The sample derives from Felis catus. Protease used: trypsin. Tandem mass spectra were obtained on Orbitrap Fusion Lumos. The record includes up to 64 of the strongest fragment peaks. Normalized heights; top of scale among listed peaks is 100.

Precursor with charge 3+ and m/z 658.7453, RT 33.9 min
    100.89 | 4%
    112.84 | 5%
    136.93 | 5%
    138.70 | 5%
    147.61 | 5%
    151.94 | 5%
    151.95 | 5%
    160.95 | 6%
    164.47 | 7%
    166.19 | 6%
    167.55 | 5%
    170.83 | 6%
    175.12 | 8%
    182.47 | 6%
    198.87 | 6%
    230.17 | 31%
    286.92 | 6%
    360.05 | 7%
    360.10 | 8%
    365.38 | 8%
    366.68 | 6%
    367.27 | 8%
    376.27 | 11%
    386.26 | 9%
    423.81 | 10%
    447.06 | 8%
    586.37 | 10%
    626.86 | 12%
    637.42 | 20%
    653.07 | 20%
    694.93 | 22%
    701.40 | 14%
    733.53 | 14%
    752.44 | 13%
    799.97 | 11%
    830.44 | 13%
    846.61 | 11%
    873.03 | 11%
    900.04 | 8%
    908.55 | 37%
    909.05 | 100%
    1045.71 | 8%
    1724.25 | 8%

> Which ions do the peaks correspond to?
{"376.27": "y1+", "733.53": "y2+", "367.27": "y2++", "846.61": "y3+", "423.81": "y3++", "1045.71": "y5+", "637.42": "y7++", "694.93": "y8++", "752.44": "y9++", "586.37": "b3+", "701.40": "b4+", "830.44": "b5+", "799.97": "b10++", "653.07": "precursor-NH3+++", "360.10": "internal DDE", "230.17": "whole tag"}

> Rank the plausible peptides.
LK[TMT6plex]DDEVAQLK[TMT6plex]K[TMT6plex] (firm)

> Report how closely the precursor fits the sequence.
That is an error of +0.6 ppm, since the calculated m/z is 658.7449.